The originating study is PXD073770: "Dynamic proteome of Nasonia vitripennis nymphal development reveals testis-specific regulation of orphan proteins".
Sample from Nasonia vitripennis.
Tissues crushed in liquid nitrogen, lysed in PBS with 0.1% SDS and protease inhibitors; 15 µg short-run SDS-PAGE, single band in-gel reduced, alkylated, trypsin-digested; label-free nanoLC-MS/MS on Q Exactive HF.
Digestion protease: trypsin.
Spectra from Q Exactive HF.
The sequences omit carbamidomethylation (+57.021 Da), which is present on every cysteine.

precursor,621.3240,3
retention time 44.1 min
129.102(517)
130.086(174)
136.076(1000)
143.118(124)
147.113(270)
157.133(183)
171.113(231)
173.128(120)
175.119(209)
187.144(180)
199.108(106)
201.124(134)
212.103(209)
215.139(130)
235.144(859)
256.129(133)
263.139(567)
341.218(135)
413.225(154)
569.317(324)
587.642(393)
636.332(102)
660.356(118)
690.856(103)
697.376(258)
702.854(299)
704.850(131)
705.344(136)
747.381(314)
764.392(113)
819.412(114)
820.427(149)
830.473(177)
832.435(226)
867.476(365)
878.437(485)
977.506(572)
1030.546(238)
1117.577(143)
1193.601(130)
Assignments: y1+ (147.11); y7+ (830.47); y10+ (1117.58); y13++ (747.38); y15++ (832.44); y16+++ (587.64); b2+ (199.11); b3+ (256.13); y1-H2O+ (129.10); y1-NH3+ (130.09); a2+ (171.11); immonium Y (136.08)
Match: TPGINYVESAGLKEQQK, 0.90
PTMs: none
Elemental formula: C81H132N22O28
Error: -4.3 ppm
Backbone bonds with an ion: 7 of 16
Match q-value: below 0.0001
Measured neutral mass: 1860.950 Da
Stretches of unproven order: N5-V7, E8-A10, G11-Q16
Likely also present: VYVNQDQFVK/2 at m/z 620.32, with b2+ (263.14); y5+ (636.33); y6+ (764.39); y7+ (878.44); y8+ (977.51)